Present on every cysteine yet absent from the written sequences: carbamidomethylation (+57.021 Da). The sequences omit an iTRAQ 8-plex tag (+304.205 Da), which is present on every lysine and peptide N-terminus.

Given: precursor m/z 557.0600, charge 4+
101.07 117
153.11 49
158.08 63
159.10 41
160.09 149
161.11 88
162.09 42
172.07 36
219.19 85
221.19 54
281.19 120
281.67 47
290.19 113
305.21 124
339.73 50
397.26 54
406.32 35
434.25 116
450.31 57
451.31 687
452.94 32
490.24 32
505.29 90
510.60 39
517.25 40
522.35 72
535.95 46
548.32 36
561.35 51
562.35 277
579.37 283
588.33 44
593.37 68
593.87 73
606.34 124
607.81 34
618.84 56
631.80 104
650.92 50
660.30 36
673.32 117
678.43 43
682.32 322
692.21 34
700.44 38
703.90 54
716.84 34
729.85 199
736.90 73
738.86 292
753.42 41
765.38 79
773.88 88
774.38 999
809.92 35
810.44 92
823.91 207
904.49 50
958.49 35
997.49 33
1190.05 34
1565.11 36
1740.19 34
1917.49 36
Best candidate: EATFEDQHTIAVQK (90%)
Mods: only the fixed ones
Theoretical neutral mass: 2224.1949 Da
Explained intensity: 68%
Bond coverage: 11 of 13
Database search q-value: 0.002
Species: Phaeodactylum tricornutum
Order taken from the database: E5-D6, Q7-H8
Matched peaks: {"imm Q": 101.07, "y2-NH3(2+)": 281.67, "y2(2+)": 290.19, "y3(2+)": 339.73, "b1": 434.25, "y1": 451.31, "b2": 505.29, "y2-NH3": 562.35, "y2": 579.37, "b3-H2O": 588.33, "b3": 606.34, "b8(2+)": 631.80, "b9-H2O(2+)": 673.32, "y3": 678.43, "b9(2+)": 682.32, "b10-H2O(2+)": 729.85, "y10(2+)": 736.90, "b10(2+)": 738.86, "b4": 753.42, "b11-H2O(2+)": 765.38, "b11(2+)": 774.38, "y11(2+)": 810.44, "b12(2+)": 823.91, "b6": 997.49}

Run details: Taxonomy: Phaeodactylum tricornutum. Digestion enzyme: trypsin. Spectra from LTQ Orbitrap Velos.